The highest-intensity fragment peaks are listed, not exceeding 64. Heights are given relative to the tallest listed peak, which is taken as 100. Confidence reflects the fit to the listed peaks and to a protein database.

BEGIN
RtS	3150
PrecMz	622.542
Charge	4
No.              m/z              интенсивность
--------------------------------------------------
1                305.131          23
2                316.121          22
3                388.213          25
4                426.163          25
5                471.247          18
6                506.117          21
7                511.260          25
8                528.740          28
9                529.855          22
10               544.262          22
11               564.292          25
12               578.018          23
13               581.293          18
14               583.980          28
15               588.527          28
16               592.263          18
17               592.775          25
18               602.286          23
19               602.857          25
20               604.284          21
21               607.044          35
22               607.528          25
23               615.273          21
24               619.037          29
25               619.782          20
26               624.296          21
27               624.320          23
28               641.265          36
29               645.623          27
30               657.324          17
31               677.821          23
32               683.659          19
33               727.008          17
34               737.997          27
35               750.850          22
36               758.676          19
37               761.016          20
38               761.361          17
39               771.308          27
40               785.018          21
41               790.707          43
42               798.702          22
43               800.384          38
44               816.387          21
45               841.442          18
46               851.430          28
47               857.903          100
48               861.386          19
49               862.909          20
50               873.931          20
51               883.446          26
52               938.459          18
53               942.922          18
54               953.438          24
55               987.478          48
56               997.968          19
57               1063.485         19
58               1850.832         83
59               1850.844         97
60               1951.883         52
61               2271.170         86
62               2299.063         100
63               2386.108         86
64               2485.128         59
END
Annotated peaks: y19 at 2299.063, y20 at 2386.108, y15 at 1850.832, y16 at 1951.883, y8 at 987.478, b13^2+ at 750.850, y10^2+ at 619.782, b15^2+ at 862.909
Candidate sequences:
1. TSSFLTHDVFNNHHSESQLMR, probability 90%
Elemental formula: C106H159N33O35S; Cleavages seen: 7 of 20; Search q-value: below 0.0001; From protein: Glycine dehydrogenase (decarboxylating) (gcvP, A5FMT0); Location: 462-482; Organism: Flavobacterium johnsoniae; Neutral mass: 2486.139 Da

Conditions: The specimen is from Flavobacterium johnsoniae. Digestion protease: trypsin. Recorded on timsTOF Pro.